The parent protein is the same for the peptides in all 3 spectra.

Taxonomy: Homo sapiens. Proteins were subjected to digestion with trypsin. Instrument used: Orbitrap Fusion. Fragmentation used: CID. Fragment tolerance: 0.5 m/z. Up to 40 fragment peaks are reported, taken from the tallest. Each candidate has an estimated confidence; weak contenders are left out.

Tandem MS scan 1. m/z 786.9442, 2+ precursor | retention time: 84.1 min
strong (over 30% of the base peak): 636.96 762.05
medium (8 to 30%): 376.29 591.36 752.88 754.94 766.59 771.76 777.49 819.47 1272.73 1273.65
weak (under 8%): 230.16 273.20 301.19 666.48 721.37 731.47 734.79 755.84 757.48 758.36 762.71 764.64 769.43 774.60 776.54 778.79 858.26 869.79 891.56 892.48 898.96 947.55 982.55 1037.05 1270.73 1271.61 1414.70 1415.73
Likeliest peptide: [TMT6plex]-APPMQVEGSAK[TMT6plex] 98%
Fragment matches: 273.20 -> a1 | 301.19 -> b1 | 376.29 -> y1 | 591.36 -> y4 | 636.96 -> y10++ | 777.49 -> p-H2O++ | 819.47 -> y6 | 947.55 -> y7 | 982.55 -> b7 | 1272.73 -> y10 | 1273.65 -> y10 13C

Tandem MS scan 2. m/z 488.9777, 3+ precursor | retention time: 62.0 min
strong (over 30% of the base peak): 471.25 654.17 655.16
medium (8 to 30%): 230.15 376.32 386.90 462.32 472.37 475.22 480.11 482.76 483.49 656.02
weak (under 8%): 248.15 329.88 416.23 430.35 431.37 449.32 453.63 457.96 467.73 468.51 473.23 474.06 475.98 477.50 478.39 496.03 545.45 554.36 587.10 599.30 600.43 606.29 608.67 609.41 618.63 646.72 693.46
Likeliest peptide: [TMT6plex]-K[TMT6plex]ANSMVK[TMT6plex] 99%
Fragment matches: 376.32 -> y1 | 386.90 -> b3++ | 430.35 -> b4++ | 475.22 -> y2 | 545.45 -> b6++ | 606.29 -> y3 | 693.46 -> y4

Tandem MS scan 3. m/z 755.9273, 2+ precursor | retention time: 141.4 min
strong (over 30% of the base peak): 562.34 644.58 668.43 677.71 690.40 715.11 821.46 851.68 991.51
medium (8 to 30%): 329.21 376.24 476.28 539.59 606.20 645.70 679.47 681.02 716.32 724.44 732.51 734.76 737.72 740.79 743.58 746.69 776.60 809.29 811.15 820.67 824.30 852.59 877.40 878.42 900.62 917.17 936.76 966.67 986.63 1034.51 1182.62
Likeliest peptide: [TMT6plex]-VFVDFEGISLR 99%
Fragment matches: 329.21 -> b1 | 476.28 -> b2 | 690.40 -> b4 | 821.46 -> y7 | 966.67 -> b6 | 1182.62 -> y10

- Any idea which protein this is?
  Histone-lysine N-methyltransferase 2A (KMT2A, Q03164).